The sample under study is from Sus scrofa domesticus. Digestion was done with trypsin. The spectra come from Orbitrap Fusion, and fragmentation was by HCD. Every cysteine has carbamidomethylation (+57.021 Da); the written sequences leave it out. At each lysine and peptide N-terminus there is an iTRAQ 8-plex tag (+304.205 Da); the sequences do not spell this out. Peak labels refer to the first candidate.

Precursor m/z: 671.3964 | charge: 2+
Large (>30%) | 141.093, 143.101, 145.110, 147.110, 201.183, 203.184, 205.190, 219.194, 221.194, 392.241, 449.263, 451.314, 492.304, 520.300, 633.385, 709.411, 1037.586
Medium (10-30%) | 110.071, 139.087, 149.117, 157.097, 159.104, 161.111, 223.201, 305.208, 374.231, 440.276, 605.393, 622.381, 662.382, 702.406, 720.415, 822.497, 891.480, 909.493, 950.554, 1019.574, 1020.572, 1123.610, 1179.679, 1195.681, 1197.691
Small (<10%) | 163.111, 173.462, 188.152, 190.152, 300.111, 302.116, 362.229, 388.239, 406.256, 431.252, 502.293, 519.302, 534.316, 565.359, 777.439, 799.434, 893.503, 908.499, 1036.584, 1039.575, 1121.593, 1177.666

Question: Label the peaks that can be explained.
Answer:
451.314  y1 +K
565.359  y2 +N
622.381  y3 +G
709.411  y4 +S
822.497  y5 +I
950.554  y7 +GA
392.241  b1 +S
449.263  b2 +G
520.300  b3 +A
633.385  b4 +I
720.415  b5 +S
777.439  b6 +G
891.480  b7 +N
431.252  b2-H2O
502.293  b3-H2O
702.406  b5-H2O
492.304  a3
605.393  a4

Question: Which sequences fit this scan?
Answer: SGAISGNK, probability 99%

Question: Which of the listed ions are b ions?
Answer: b1, b2, b3, b4, b5, b6 and b7.

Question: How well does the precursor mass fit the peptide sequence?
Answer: Calculated m/z 671.4009 implies an error of -6.8 ppm.

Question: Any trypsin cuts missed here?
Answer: Count: 0.

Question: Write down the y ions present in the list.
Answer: y1, y2, y3, y4, y5 and y7.